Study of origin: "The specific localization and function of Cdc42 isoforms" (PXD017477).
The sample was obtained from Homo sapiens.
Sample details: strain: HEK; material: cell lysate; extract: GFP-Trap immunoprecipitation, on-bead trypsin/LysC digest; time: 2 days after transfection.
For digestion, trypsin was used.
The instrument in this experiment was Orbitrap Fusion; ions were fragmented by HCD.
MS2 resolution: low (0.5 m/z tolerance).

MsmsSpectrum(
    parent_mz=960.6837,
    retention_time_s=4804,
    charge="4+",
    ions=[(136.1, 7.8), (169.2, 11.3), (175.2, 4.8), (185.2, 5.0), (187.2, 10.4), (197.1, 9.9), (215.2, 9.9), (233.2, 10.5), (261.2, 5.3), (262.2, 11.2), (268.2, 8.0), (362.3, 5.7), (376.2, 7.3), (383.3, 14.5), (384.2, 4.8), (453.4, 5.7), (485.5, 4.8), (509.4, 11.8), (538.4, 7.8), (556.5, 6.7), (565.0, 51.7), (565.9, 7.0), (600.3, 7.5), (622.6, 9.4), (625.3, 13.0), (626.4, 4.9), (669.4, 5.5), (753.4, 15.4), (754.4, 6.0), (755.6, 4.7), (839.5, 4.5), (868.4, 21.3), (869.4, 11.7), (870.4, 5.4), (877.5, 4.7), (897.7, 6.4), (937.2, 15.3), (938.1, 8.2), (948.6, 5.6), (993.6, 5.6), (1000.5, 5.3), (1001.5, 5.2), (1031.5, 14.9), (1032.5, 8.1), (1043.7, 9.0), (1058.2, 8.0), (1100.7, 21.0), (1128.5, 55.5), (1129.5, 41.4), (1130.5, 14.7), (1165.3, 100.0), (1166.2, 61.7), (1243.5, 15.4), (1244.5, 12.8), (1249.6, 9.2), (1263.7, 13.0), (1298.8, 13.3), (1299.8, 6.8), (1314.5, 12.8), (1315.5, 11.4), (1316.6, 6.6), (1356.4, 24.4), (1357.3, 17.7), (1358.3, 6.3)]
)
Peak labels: {"b21^2": 1165.3, "y9": 1128.5, "y9^2": 565.0, "y9 iso1": 1129.5, "y7": 868.4, "y6": 753.4, "y10": 1243.5, "b26^3 or b17^2": 937.2, "y8": 1031.5, "y5": 625.3, "b23^2": 1263.7, "y10 iso1": 1244.5, "y11": 1314.5, "y7 iso1": 869.4, "y11 iso1": 1315.5, "y2": 262.2, "a2": 187.2, "b2": 215.2, "b2-H2O": 197.1, "y10^2": 622.6, "b19^2": 1043.7, "y8 iso1": 1032.5, "b3-H2O": 268.2, "imm Y": 136.1, "y6 iso1": 754.4, "b10": 948.6, "b7": 669.4, "y5 iso1": 626.4, "y1": 175.2, "b9": 877.5}
Proposed peptide: ITAAQALAHAYFAQ[Deamidated]YHDPDDEPVADPYDQSFESR
Probability correct: 75%
Other contenders: ITAAQALAHAYFAQYHDPDDEPVADPYDQSFESR via the M+1 peak 5%
The extra dalton could be deamidation or an isotope peak.